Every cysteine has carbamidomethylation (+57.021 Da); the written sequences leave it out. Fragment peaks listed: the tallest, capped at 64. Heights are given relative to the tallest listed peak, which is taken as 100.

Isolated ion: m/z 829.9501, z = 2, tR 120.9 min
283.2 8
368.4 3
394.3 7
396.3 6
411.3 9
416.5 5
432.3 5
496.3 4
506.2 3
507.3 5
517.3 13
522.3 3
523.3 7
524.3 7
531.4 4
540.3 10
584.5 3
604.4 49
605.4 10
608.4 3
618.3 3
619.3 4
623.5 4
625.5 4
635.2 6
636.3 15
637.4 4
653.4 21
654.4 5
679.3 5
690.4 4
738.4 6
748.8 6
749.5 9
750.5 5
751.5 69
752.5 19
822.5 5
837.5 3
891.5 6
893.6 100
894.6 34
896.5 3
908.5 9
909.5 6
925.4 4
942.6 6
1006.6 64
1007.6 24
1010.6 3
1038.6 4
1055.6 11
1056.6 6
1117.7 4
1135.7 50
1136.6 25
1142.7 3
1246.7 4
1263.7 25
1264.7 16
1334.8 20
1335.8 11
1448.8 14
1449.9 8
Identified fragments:
416.5 → y3
517.3 → y4
604.4 → y5
751.5 → y6
822.5 → y7
893.6 → y8
1006.6 → y9
1135.7 → y10
1263.7 → y11
1334.8 → y12
1448.8 → y13
396.3 → b4
524.3 → b5
653.4 → b6
837.5 → b8
908.5 → b9
1055.6 → b10
1142.7 → b11
1117.7 → y10-H2O
1246.7 → y11-NH3
506.2 → b5-H2O
507.3 → b5-NH3
636.3 → b6-NH3
749.5 → b7-NH3
891.5 → b9-NH3
1038.6 → b10-NH3
368.4 → a4
496.3 → a5
625.5 → a6
738.4 → a7
605.4 → y5 M+1
637.4 → b6-NH3 M+1
654.4 → b6 M+1
750.5 → b7-NH3 M+1
752.5 → y6 M+1
894.6 → y8 M+1
909.5 → b9 M+1
1007.6 → y9 M+1
1056.6 → b10 M+1
1136.6 → y10 M+1
1264.7 → y11 M+1
1335.8 → y12 M+1
1449.9 → y13 M+1
Candidate sequences:
1. LPNAQELAAFSTQLR | very strong, 99%
Modified residues: none
Molecular formula: C73H119N21O23
Monoisotopic mass: 1657.8788 Da
Matched intensity: 87%
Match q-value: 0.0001
Protein match: Citrate synthase (B9G79_15575, A0A1Z3NBN3)
Taxon: Bdellovibrio bacteriovorus
Observed mass: 1657.886 Da

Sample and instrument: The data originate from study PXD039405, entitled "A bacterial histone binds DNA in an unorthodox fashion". Recorded for this sample: organism: Bdellovibrio bacteriovorus; material: cells; extract: sucrose gradient top fraction (soluble cytosolic proteins); method: LTQ Orbitrap Velos, CID, 120 min stepped gradient. Proteins were proteolysed with trypsin. The method of fragmentation was CID. Low-resolution MS/MS; allow 0.5 m/z on fragment masses.